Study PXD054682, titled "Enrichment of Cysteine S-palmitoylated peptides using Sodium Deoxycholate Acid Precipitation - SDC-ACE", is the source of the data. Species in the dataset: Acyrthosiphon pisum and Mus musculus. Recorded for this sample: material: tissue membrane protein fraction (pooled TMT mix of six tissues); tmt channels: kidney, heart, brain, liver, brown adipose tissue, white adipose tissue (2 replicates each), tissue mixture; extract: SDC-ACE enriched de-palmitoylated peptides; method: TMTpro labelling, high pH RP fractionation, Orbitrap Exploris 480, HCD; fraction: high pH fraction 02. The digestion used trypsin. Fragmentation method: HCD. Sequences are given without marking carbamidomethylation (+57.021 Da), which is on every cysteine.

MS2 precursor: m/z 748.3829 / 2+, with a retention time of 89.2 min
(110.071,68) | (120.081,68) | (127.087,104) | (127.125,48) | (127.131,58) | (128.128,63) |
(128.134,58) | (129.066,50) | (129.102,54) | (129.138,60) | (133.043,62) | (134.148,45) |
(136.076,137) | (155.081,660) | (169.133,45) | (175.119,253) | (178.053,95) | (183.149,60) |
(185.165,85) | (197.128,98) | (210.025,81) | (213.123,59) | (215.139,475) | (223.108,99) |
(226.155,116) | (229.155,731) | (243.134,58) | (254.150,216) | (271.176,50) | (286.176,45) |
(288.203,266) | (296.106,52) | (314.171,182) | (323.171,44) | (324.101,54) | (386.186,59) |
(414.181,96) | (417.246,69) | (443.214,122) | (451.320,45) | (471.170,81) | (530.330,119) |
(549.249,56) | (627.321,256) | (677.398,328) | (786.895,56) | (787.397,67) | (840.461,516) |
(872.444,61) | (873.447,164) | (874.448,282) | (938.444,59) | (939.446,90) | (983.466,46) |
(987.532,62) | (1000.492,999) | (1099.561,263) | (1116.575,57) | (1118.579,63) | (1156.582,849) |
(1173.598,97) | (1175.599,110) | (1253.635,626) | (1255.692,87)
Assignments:
| m/z | ion |
|---|---|
| 175.119 | y1 |
| 288.203 | y2 |
| 417.246 | y3 |
| 530.330 | y4 |
| 677.398 | y5 |
| 840.461 | y6 |
| 1000.492 | y7 |
| 1099.561 | y8 |
| 1156.582 | y9 |
| 1253.635 | y10 |
| 627.321 | y10^2+ |
| 243.134 | b2 |
| 271.176 | y2-NH3 |
| 983.466 | y7-NH3 |
| 215.139 | a2 |
| 127.087 | PG-CO internal |
| 155.081 | PG internal |
| 254.150 | PGV internal |
| 296.106 | CY-CO internal |
| 324.101 | CY internal |
| 414.181 | PGVC internal |
| 471.170 | CYF internal |
| 120.081 | imm(F) |
| 133.043 | imm(C(cam)) |
| 136.076 | imm(Y) |
Match: EIPGVCYFLELR
Confidence: very strong, 99%
Mods: only the fixed ones | Elemental formula: C69H106N16O19S | Precursor error: -1.9 ppm | Matched intensity: 64% | Cleavages seen: 10 of 11 | From protein: Guanylate cyclase soluble subunit alpha-2 (Gucy1a2, F8VQK3) | Organism: Mus musculus | Stretches of unproven order: E1-I2